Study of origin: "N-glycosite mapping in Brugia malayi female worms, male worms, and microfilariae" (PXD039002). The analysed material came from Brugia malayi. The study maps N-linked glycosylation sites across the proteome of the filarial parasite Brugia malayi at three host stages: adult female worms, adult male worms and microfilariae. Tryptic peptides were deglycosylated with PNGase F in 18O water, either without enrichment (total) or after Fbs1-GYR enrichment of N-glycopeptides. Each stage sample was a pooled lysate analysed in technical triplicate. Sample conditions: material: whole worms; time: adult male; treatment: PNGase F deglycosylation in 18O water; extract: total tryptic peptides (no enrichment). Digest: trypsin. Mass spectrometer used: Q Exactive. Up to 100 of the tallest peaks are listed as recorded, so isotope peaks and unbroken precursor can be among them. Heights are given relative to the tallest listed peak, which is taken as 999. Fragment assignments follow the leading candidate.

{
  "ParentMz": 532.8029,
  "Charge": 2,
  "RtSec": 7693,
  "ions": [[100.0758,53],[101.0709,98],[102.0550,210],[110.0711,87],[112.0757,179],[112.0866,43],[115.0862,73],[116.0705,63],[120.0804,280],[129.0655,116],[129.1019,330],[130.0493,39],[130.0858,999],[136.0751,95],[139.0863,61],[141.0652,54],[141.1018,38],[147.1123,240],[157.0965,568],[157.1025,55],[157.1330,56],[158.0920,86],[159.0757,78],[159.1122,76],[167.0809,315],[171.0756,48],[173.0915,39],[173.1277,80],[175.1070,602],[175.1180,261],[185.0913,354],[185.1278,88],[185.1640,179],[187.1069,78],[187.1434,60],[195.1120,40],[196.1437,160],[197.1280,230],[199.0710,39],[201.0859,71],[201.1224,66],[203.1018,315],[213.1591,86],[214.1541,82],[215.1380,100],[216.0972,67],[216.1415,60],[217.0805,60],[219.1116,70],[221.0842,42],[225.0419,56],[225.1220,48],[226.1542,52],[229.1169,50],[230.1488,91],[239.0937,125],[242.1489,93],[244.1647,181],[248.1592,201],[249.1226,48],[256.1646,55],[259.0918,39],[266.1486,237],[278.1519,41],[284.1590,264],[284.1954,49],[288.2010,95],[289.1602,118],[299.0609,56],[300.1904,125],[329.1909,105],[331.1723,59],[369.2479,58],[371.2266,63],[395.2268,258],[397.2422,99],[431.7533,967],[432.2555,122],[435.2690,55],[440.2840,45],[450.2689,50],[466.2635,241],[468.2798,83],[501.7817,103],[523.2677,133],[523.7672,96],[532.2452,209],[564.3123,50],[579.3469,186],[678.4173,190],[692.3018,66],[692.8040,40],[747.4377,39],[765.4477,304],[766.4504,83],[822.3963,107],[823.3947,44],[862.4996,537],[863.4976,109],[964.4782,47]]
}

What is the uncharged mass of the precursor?
1063.591 Da; that is (m/z − 1.00728) times 2.

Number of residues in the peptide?
10 residues in total.

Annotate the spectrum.
mz,ion
147.11,y1
248.16,y2
395.23,y3
466.26,y4
579.35,y5
678.42,y6
765.45,y7
862.50,y8
431.75,y8²⁺
203.10,b2
129.10,y1-H2O
130.09,y1-NH3
230.15,y2-H2O
747.44,y7-H2O
185.09,b2-H2O
175.11,a2
157.13,internal-IA-CO
159.11,internal-SV-CO
185.13,internal-IA
185.16,internal-VI-CO
187.11,internal-SV
213.16,internal-VI
219.11,internal-AF
249.12,internal-FT
266.15,internal-PSV-H2O
284.16,internal-PSV
284.20,internal-VIA
300.19,internal-SVI
371.23,internal-SVIA
397.24,internal-PSVI
468.28,internal-PSVIA
120.08,imm F
432.26,y8²⁺ M+1
766.45,y7 M+1
863.50,y8 M+1

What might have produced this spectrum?
TTPSVIAFTK (confidence 99%)

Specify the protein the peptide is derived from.
Bm13662, isoform a (bma-hsp-6, A0A0H5S7C6), residues 74 to 83.

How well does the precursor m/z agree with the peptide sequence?
That is an error of -0.1 ppm, since the calculated m/z is 532.8030.

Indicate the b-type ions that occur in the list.
b2.